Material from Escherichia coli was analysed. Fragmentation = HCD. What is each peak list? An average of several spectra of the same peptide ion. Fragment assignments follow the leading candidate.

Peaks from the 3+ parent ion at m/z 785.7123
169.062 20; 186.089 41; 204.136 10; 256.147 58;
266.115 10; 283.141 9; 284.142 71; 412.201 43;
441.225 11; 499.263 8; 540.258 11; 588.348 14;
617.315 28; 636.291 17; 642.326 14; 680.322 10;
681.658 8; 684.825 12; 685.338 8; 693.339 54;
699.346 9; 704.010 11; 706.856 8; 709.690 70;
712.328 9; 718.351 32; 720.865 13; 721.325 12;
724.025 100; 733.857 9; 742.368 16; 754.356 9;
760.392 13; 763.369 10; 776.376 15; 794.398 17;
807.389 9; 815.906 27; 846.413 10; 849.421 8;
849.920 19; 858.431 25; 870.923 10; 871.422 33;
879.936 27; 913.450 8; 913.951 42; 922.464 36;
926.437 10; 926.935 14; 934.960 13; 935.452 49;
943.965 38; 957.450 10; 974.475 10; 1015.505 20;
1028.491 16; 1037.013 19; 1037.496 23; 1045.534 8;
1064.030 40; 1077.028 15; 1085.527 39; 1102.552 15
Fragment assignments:
204.136: y2 +GK
588.348: y5 +RVE
760.392: y7 +GD
642.326: y11²⁺
706.856: y12²⁺ +E
742.368: y13²⁺ +A
815.906: y14²⁺ +F
879.936: y15²⁺ +Q
943.965: y16²⁺ +Q
1037.013: y17²⁺ +W
1085.527: y18²⁺ +P
724.025: y18³⁺
186.089: b2 +AN
283.141: b3 +P
733.857: y13-NH3²⁺
807.389: y14-NH3²⁺
870.923: y15-H2O²⁺
871.422: y15-NH3²⁺
934.960: y16-H2O²⁺
935.452: y16-NH3²⁺
1028.491: y17-NH3²⁺
1077.028: y18-NH3²⁺
169.062: b2-NH3
266.115: b3-NH3
926.437: b8-NH3
412.201: internal PWQ
540.258: internal PWQQ
Proposed peptides:
- ANPWQQFAET[Carbamyl]HNKGDRVEGK [99%]
Modified residues: carbamylation on T10
Elemental formula: C101H151N33O33
Calculated mass: 2354.1152 Da
Bonds covered: 11 of 19
From protein: Small ribosomal subunit protein bS1 (rpsA, P0AG67)
Location: 351-370
Stretches of unproven order: A1-N2, T10-K13, G14-D15, R16-E18, G19-K20